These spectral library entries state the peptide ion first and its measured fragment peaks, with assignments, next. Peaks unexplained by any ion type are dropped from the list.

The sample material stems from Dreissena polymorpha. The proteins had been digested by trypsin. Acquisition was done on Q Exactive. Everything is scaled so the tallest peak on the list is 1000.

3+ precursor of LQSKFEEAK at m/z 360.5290
peak_mz 84.04 | h 78 | ion E-H2O immonium / peak_mz 84.08 | h 547 | ion K-NH3 immonium / peak_mz 86.10 | h 1000 | ion L/I immonium
peak_mz 101.07 | h 47 | ion Q immonium / peak_mz 101.11 | h 33 | ion K immonium / peak_mz 102.06 | h 49 | ion E immonium
peak_mz 120.08 | h 157 | ion F immonium / peak_mz 129.10 | h 969 | ion y1-H2O / peak_mz 130.09 | h 212 | ion y1-NH3
peak_mz 147.11 | h 287 | ion y1 / peak_mz 200.14 | h 28 | ion y2-H2O / peak_mz 201.12 | h 15 | ion y2-NH3
peak_mz 218.15 | h 251 | ion y2 / peak_mz 225.12 | h 33 | ion b2-NH3 / peak_mz 242.15 | h 16 | ion b2
peak_mz 329.18 | h 93 | ion b3 / peak_mz 347.19 | h 50 | ion y3 / peak_mz 376.20 | h 16 | ion y6^2
peak_mz 406.16 | h 41 | ion int(FEE) / peak_mz 419.72 | h 17 | ion y7^2 / peak_mz 458.22 | h 42 | ion y4-H2O
peak_mz 474.74 | h 68 | ion y8-H2O^2 / peak_mz 475.24 | h 131 | ion y8-NH3^2 / peak_mz 623.30 | h 223 | ion y5
peak_mz 751.39 | h 35 | ion y6
P(correct): 0.99

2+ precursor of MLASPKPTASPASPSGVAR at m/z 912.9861
peak_mz 175.12 | h 110 | ion y1 / peak_mz 217.14 | h 156 | ion a2 / peak_mz 226.15 | h 609 | ion int(PK)
peak_mz 245.13 | h 184 | ion b2 / peak_mz 313.19 | h 129 | ion int(SPK) / peak_mz 316.17 | h 112 | ion b3
peak_mz 586.33 | h 56 | ion y6 / peak_mz 599.31 | h 113 | ion y13^2 / peak_mz 711.89 | h 139 | ion y15^2
peak_mz 841.45 | h 228 | ion y9 / peak_mz 903.99 | h 47 | ion p-H2O^2 / peak_mz 904.48 | h 133 | ion p-NH3^2
peak_mz 928.48 | h 118 | ion y10 / peak_mz 999.52 | h 106 | ion y11 / peak_mz 1100.57 | h 36 | ion y12
peak_mz 1179.60 | h 47 | ion y13-H2O / peak_mz 1197.62 | h 1000 | ion y13 / peak_mz 1422.77 | h 280 | ion y15
P(correct): 0.99

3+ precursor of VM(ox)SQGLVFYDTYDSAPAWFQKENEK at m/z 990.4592
peak_mz 216.10 | h 163 | ion int(SQ) / peak_mz 247.11 | h 339 | ion b2 / peak_mz 270.18 | h 101 | ion int(GLV)
peak_mz 273.12 | h 167 | ion int(SQG) / peak_mz 279.10 | h 78 | ion int(YD) / peak_mz 334.14 | h 94 | ion b3
peak_mz 363.13 | h 75 | ion int(M(ox)SQ) / peak_mz 380.14 | h 112 | ion int(YDT) / peak_mz 386.20 | h 123 | ion int(QKE)
peak_mz 390.20 | h 106 | ion y3 / peak_mz 519.24 | h 161 | ion y4 / peak_mz 630.31 | h 106 | ion y5-NH3
peak_mz 632.31 | h 82 | ion b6 / peak_mz 638.82 | h 192 | ion y10^2 / peak_mz 647.33 | h 240 | ion y5
peak_mz 775.40 | h 155 | ion y6 / peak_mz 905.43 | h 83 | ion y7-NH3 / peak_mz 922.46 | h 257 | ion y7
peak_mz 1091.52 | h 131 | ion y8-NH3 / peak_mz 1108.54 | h 218 | ion y8 / peak_mz 1120.01 | h 103 | ion y18^2
peak_mz 1179.58 | h 94 | ion y9 / peak_mz 1259.61 | h 142 | ion y10-NH3 / peak_mz 1276.63 | h 1000 | ion y10
peak_mz 1347.65 | h 187 | ion y11 / peak_mz 1434.69 | h 268 | ion y12 / peak_mz 1549.74 | h 182 | ion y13
peak_mz 1712.79 | h 117 | ion y14 / peak_mz 1928.87 | h 76 | ion y16 / peak_mz 1929.86 | h 102 | ion y16+i
P(correct): 0.99